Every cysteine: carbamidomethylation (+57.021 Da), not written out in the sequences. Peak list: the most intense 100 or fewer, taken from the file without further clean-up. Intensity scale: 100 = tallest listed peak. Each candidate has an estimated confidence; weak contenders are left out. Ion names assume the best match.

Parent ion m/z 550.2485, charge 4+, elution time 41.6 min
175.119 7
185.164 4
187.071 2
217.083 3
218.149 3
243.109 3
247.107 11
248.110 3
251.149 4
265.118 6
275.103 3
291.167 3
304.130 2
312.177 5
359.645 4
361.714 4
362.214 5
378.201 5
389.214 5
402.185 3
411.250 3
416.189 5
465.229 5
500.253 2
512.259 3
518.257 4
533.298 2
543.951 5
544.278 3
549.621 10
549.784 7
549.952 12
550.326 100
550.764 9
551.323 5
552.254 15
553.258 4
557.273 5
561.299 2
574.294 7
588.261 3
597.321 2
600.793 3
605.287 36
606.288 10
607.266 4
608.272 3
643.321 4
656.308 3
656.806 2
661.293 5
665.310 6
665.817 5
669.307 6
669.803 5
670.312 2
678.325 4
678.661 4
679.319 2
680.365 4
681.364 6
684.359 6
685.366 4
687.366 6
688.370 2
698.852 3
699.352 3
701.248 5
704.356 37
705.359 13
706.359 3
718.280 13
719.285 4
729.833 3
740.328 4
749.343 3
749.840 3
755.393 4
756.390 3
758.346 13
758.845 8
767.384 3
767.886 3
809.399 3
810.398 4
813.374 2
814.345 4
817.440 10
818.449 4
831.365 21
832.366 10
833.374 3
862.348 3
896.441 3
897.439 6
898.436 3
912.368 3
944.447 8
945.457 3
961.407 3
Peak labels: 291.167 -> y3, 378.201 -> y4, 465.229 -> y5, 500.253 -> b9^2, 544.278 -> b5-NH3, 552.254 -> y6, 553.258 -> y6+i, 557.273 -> b10^2, 561.299 -> b5, 600.793 -> b11^2, 656.308 -> b12-H2O^2, 656.806 -> b12-H2O^2+i, 665.310 -> b12^2, 665.817 -> b12^2+i, 729.833 -> b13^2, 740.328 -> y8, 749.343 -> b14-H2O^2, 749.840 -> b14-H2O^2+i, 758.346 -> b14^2, 758.845 -> b14^2+i
Leading candidate: KPFSTPGFHNSEEGMSSSGSK 0.99
Formula: C93H140N26O34S
Precursor mass error: -4.4 ppm
Share of listed intensity explained: 15%
Backbone bonds with an ion: 11 of 20
Order not shown by the fragments: K1-T5, P6-H9, G19-K21

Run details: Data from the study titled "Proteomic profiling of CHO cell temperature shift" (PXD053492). The sample under study is from Cricetulus griseus. Experimental condition: strain: CHO-K1 (monoclonal antibody producing); material: cells; medium: SFM-II; treatment: 37 °C (no shift). Digestion was done with trypsin. Peptides were fragmented with HCD and the spectra were recorded on Orbitrap Eclipse.